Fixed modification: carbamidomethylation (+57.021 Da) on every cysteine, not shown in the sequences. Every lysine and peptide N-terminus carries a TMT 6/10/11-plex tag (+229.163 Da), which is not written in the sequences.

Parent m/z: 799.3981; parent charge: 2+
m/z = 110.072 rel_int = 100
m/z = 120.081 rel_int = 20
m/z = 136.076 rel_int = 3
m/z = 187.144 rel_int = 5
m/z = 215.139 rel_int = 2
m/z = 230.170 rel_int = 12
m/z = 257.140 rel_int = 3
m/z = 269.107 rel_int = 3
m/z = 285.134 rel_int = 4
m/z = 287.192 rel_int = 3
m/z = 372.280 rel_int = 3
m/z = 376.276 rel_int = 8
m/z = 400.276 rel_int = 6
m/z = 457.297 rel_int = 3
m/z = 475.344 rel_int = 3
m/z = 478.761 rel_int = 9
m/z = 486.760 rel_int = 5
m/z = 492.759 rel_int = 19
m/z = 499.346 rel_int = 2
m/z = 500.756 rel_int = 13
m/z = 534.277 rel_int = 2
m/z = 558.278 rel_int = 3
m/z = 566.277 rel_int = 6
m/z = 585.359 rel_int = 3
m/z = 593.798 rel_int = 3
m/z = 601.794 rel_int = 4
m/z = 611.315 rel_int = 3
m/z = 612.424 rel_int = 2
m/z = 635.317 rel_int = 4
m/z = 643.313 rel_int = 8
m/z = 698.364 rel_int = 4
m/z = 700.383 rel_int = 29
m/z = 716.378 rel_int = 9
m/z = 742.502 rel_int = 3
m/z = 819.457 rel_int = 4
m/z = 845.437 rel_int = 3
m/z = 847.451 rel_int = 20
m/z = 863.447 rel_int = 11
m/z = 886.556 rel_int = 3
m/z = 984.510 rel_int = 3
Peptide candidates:
1) GLGQDFHM[Oxidation]ATLY - very high
Chemical formula: C69[13C]4H109N16[15N]O21S | Calculated monoisotopic mass: 1596.7809 Da | Error: +0.5 ppm | Matched intensity: 74% | Bonds covered: 9 of 11 | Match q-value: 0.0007 | Precursor neutral mass: 1596.782 Da | Peptide ends: one end was not made by the enzyme
Matched peaks: 110.072 (immonium H), 120.081 (immonium F), 136.076 (immonium Y), 187.144 (int TL-CO), 215.139 (int TL), 230.170 (whole tag), 257.140 (int FH-CO), 285.134 (int FH), 287.192 (b1), 372.280 (a2), 400.276 (b2), 457.297 (b3), 492.759 (b7^2), 566.277 (b8^2), 585.359 (b4), 601.794 (b9^2), 643.313 (b10-H2O^2), 700.383 (b5), 819.457 (a6), 847.451 (b6), 984.510 (b7)

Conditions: Taxonomy: Canis lupus familiaris. Sample conditions: material: cerebrospinal fluid. Cleaved with trypsin. The instrument was Q Exactive Plus.